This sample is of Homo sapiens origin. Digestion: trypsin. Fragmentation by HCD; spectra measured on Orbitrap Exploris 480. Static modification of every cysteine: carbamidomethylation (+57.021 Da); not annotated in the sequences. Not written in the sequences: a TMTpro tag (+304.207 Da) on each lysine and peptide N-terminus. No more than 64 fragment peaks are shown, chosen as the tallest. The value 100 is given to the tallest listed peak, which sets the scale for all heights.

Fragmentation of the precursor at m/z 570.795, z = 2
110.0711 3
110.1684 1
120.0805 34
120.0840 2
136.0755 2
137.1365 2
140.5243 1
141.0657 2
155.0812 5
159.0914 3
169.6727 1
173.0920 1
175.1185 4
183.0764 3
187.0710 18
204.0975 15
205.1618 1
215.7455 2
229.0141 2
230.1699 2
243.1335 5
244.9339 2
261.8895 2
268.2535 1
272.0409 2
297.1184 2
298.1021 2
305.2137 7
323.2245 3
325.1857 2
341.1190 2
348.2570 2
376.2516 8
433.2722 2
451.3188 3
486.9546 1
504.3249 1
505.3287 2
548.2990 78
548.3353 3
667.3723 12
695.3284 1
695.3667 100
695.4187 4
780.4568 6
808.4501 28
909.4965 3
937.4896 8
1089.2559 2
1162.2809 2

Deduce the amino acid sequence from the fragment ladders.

Charge 2+ and m/z 570.795 put the neutral mass of the precursor at 1139.575 Da.

Take a proton (1.007) as the start and read the b series from the N-terminus:
b1 376.2516: +375.2443 = A with the terminal +304.21
b2 433.2722: +57.0206 = G
b3 548.2990: +115.0268 = D
b4 695.3667: +147.0677 = F
b5 808.4501: +113.0834 = L/I
b6 937.4896: +129.0395 = E
Taking water and the last b ion from MH+ leaves 185.08 = a gap, perhaps A + N, or G + Q

Combined: AGDFLE[185.08 Da]. These steps give only the mass of each gap. I and L are not distinguished.

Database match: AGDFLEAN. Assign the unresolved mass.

185.08 = AN (calculated 185.080)
The whole peptide comes to 1139.578 Da, against 1139.575 measured.

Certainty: confident
Peaks accounted for:
- 695.3667: b(4)
- 548.2990: b(3)
- 120.0805: imm F
- 808.4501: b(5)
- 187.0710: y(2)-NH3
- 204.0975: y(2)
- 667.3723: a(4)
- 937.4896: b(6)
- 376.2516: b(1)
- 305.2137: whole tag
- 780.4568: a(5)
- 243.1335: internal LE
- 909.4965: a(6)
- 348.2570: a(1)
- 433.2722: b(2)